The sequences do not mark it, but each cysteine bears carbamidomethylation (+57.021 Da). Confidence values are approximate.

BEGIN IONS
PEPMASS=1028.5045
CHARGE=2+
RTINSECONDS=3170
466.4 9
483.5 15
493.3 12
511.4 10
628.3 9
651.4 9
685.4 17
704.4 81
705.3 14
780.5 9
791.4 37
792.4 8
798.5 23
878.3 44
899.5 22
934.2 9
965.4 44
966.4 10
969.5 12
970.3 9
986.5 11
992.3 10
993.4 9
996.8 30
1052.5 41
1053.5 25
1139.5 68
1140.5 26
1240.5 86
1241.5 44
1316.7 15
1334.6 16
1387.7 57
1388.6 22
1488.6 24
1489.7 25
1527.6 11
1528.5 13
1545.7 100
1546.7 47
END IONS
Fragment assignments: y6 at 704.4 | y7 at 791.4 | y8 at 878.3 | y9 at 965.4 | y10 at 1052.5 | y11 at 1139.5 | y12 at 1240.5 | y13 at 1387.7 | y14 at 1488.6 | y15 at 1545.7 | b6 at 511.4 | y13-H2O(2+) at 685.4 | b8-H2O at 651.4 | b9-H2O at 798.5 | b10-H2O at 899.5 | b11-H2O at 986.5 | b15-H2O at 1334.6 | b6-H2O or y4 at 493.3 | y6 M+1 at 705.3 | y7 M+1 at 792.4 | y9 M+1 at 966.4 | y10 M+1 at 1053.5 | y11 M+1 at 1140.5 | y12 M+1 at 1241.5 | y13 M+1 at 1388.6 | y14 M+1 at 1489.7 | y15 M+1 at 1546.7
Sequence: IGLGGIGTFTSSSSSPNSMQK
Conf.: 99%
Formula: C86H142N24O32S | Intensity explained: 85% | Bonds covered: 10 of 20 | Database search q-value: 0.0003 | Protein: Protein kinase (TCDM_03927, V5B2C1) | Position in protein: 386-406 | Protein's organism: Trypanosoma cruzi | Order not fixed by the main ion series: I1-I6, P16-K21

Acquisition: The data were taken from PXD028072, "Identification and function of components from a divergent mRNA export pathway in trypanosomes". The sample was taken from Trypanosoma cruzi Dm28c. Conditions of this sample: strain: Dm28c; treatment: pull-down bait TcSub2. Protein cleavage by trypsin. Instrument = LTQ Orbitrap XL ETD. Low-resolution MS/MS; allow 0.5 m/z on fragment masses.